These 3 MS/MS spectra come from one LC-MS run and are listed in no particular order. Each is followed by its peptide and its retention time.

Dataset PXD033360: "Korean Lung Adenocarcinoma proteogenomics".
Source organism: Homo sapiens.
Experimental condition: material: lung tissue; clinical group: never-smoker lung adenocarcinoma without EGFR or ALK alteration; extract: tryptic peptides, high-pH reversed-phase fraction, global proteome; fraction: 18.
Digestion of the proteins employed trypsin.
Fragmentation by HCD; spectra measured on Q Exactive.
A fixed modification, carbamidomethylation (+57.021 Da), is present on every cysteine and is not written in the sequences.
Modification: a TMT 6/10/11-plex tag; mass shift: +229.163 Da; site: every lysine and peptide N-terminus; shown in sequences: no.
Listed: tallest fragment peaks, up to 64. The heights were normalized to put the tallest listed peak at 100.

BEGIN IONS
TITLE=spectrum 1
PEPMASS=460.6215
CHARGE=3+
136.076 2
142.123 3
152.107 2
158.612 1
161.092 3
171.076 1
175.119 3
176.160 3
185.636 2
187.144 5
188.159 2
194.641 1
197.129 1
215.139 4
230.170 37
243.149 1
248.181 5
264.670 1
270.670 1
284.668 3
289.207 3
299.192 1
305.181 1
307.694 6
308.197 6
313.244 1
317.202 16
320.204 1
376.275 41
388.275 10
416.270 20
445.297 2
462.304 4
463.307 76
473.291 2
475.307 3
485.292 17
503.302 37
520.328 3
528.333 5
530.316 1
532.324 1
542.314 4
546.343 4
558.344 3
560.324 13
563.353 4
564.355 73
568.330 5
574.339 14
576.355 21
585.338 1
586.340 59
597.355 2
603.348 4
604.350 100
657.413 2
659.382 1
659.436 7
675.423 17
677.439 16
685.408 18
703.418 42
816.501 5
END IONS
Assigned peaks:
- 376.275: y1 +K
- 463.307: y2 +S
- 564.355: y3 +T
- 677.439: y4 +L
- 317.202: b1 +S
- 416.270: b2 +V
- 503.302: b3 +S
- 604.350: b4 +T
- 703.418: b5 +V
- 816.501: b6 +L
- 445.297: y2-H2O
- 546.343: y3-H2O
- 485.292: b3-H2O
- 586.340: b4-H2O
- 685.408: b5-H2O
- 289.207: a1
- 388.275: a2
- 475.307: a3
- 576.355: a4
- 675.423: a5
- 187.144: int(LT-CO)
- 197.129: int(LT-H2O)
- 215.139: int(LT)
- 230.170: tag ion
Matches:
1. SVSTVLTSK (0.99)
Elution time: 130.2 minutes

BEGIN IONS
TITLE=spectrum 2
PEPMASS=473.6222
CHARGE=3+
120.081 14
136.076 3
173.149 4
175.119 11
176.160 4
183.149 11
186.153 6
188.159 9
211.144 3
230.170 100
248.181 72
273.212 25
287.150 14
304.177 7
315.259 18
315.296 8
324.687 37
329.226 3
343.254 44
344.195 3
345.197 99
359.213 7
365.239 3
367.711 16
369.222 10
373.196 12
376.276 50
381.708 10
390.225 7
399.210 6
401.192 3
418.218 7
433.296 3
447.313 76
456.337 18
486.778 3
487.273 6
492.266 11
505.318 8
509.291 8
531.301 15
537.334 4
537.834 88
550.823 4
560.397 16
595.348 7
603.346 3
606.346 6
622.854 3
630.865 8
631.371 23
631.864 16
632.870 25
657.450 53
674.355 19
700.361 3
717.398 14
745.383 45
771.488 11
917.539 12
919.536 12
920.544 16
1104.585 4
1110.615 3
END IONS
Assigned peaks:
- 376.276: y1 +K
- 447.313: y2 +A
- 560.397: y3 +L
- 657.450: y4 +P
- 329.226: y4++
- 771.488: y5 +N
- 537.834: y7++ +FR
- 345.197: b1 +N(+0.98)
- 492.266: b2 +F
- 324.687: b3++ +R
- 381.708: b4++ +N
- 486.778: b6++ +PL
- 745.383: b4-NH3
- 373.196: b4-NH3++
- 183.149: int(PL-CO)
- 211.144: int(PL)
- 304.177: int(FR)
- 418.218: int(FRN)
- 120.081: immonium F
- 230.170: tag ion
Matches:
1. N(+0.98)FRNPLAK (0.99)
Elution time: 132.9 minutes

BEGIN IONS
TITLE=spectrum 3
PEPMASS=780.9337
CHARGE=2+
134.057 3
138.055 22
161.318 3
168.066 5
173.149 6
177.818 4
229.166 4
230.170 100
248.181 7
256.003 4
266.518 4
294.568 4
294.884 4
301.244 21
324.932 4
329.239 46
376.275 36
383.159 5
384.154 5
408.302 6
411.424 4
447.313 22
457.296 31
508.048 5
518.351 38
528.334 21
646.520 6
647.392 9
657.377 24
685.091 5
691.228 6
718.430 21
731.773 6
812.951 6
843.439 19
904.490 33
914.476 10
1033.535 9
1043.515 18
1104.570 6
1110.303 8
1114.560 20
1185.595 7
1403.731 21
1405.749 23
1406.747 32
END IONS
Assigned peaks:
- 376.275: y1 +K
- 447.313: y2 +A
- 518.351: y3 +A
- 647.392: y4 +E
- 718.430: y5 +A
- 904.490: y7 +GE
- 1033.535: y8 +E
- 1104.570: y9 +A
- 329.239: b1 +V
- 457.296: b2 +Q
- 528.334: b3 +A
- 657.377: b4 +E
- 843.439: b6 +GE
- 914.476: b7 +A
- 1043.515: b8 +E
- 1114.560: b9 +A
- 1185.595: b10 +A
- 301.244: a1
- 230.170: tag ion
Matches:
1. VQAEGEAEAAK (0.99)
Elution time: 102.9 minutes